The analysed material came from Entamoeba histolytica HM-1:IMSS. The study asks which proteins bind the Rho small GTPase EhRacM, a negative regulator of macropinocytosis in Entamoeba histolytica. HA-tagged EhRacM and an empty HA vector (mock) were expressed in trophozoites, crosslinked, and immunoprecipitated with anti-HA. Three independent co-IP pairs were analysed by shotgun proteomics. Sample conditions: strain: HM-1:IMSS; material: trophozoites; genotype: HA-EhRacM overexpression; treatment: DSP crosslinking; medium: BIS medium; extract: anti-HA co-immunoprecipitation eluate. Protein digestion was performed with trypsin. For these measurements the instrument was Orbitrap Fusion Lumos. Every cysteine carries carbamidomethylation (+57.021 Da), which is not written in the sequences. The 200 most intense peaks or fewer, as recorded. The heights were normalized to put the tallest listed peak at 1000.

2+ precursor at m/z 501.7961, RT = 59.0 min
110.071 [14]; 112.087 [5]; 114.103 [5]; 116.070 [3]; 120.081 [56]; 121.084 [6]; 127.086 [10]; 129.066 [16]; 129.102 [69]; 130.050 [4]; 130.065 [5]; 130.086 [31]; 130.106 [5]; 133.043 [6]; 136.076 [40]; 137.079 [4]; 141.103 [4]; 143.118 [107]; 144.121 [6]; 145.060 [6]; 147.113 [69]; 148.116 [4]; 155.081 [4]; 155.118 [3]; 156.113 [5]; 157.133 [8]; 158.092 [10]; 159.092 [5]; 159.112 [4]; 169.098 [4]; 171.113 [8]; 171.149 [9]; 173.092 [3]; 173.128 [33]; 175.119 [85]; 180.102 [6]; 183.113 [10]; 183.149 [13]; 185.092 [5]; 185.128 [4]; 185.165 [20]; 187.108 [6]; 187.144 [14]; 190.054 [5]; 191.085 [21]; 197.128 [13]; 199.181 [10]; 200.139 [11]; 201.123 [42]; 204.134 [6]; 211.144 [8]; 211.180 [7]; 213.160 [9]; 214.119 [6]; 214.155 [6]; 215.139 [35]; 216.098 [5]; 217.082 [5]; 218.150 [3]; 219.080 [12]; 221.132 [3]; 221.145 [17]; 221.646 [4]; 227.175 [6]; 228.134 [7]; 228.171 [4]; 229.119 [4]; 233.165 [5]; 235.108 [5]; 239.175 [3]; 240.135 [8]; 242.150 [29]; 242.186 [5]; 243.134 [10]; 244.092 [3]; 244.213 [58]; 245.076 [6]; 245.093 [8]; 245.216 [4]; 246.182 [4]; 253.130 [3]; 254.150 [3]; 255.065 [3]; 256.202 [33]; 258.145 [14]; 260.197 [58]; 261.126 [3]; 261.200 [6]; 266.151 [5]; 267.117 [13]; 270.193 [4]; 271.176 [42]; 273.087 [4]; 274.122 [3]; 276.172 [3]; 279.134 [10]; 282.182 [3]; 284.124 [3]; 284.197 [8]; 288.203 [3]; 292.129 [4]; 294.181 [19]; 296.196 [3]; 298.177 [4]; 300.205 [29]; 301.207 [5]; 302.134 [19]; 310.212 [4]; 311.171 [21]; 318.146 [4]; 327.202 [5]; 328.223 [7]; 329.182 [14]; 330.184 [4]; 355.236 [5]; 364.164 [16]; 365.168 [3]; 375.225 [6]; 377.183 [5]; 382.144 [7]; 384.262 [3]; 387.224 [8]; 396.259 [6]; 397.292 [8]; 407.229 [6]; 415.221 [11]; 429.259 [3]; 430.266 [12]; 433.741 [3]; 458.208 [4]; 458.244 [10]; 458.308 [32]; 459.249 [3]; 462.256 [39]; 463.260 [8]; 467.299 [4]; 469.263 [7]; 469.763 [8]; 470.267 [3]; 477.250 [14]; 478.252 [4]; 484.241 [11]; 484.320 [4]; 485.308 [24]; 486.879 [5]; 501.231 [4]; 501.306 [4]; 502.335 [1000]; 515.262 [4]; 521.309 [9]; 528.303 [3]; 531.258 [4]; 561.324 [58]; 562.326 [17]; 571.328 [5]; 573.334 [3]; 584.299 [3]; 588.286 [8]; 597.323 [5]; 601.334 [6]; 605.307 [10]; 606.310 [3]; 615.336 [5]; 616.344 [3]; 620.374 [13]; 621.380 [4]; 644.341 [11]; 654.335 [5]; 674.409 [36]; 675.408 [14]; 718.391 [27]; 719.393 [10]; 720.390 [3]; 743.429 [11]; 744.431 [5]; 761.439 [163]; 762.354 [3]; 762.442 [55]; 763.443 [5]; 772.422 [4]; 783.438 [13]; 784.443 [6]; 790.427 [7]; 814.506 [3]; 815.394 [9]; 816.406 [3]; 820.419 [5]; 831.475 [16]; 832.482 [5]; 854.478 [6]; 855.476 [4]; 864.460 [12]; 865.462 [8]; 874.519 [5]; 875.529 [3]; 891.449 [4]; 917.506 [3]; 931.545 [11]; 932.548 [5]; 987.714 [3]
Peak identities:
147.11,y1 +K
260.20,y2 +I
375.23,y3 +D
462.26,y4 +S
561.32,y5 +V
674.41,y6 +L
761.44,y7 +S
874.52,y8 +I
931.55,y9 +G
129.07,b2 +AG
242.15,b3 +I
329.18,b4 +S
129.10,y1-18
130.09,y1-17
242.19,y2-18
743.43,y7-18
311.17,b4-18
214.16,a3
240.14,internal-GIS-18
258.15,internal-GIS
284.12,internal-VSD-18
302.13,internal-VSD
387.22,internal-SLVS
415.22,internal-LVSD
148.12,y1 M+1
261.20,y2 M+1
330.18,b4 M+1
463.26,y4 M+1
562.33,y5 M+1
675.41,y6 M+1
744.43,y7-18 M+1
762.44,y7 M+1
763.44,y7 M+2
875.53,y8 M+1
932.55,y9 M+1
Sequences that fit:
1. AGISLVSDIK [secure]
Mods: none | Elemental formula: C44H79N11O15 | Calculated mass: 1001.5757 Da | Precursor mass error: +1.9 ppm | Explained intensity: 24% | Bond coverage: 9 of 9 | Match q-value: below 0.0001 | From protein: Chorein, putative (EHI_067970, C4LTZ3) | Species: Entamoeba histolytica | Neutral mass: 1001.578 Da
Probably mixed in: M[+15.9949]AYVNIFK (2+), giving b2 219.08, y2 294.18, b3 382.14, y4 521.31, y5 620.37, y6 783.44, y7 854.48